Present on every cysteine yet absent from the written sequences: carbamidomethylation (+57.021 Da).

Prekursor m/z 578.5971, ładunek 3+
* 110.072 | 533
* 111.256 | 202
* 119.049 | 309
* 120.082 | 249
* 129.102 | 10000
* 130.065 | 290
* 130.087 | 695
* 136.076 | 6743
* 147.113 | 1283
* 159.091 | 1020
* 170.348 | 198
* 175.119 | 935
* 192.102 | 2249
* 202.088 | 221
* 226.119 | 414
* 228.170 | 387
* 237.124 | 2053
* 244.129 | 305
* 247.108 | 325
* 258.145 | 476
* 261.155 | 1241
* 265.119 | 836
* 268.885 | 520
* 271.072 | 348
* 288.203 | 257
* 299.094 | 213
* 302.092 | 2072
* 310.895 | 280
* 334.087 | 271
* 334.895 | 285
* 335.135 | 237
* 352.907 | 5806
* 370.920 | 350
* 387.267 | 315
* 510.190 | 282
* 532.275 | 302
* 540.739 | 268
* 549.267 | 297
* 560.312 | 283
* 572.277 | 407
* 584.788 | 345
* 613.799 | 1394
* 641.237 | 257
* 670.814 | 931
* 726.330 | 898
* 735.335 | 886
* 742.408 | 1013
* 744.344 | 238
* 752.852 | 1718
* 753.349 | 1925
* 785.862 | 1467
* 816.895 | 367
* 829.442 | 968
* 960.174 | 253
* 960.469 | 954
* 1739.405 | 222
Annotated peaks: 147.113 [y1 +K]; 742.408 [y6]; 829.442 [y7 +S]; 960.469 [y8 +M]; 549.267 [y9 2+ +H]; 584.788 [y10 2+ +A]; 670.814 [y12 2+ +GD]; 735.335 [y13 2+ +E]; 785.862 [y14 2+ +T]; 265.119 [b2 +YT]; 129.102 [y1-H2O]; 130.087 [y1-NH3]; 258.145 [y2-NH3]; 726.330 [y13-H2O 2+]; 247.108 [b2-H2O]; 237.124 [a2]; 110.072 [imm(H)]; 136.076 [imm(Y)]
Candidate sequences:
- YTEGDAHMSPEQLQK (almost certain, 99%)
PTMs: none
Formula: C73H112N20O27S
Precursor error: -1.8 ppm
Backbone bonds with an ion: 9 of 14
Stretches of unproven order: G4-D5, P10-Q14

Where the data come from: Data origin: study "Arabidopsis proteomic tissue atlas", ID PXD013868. The sample under study is from Arabidopsis thaliana. Recorded for this sample: strain: Columbia-0; genotype: wild type. Digestion was done with trypsin. Instrument: Q Exactive HF, HCD.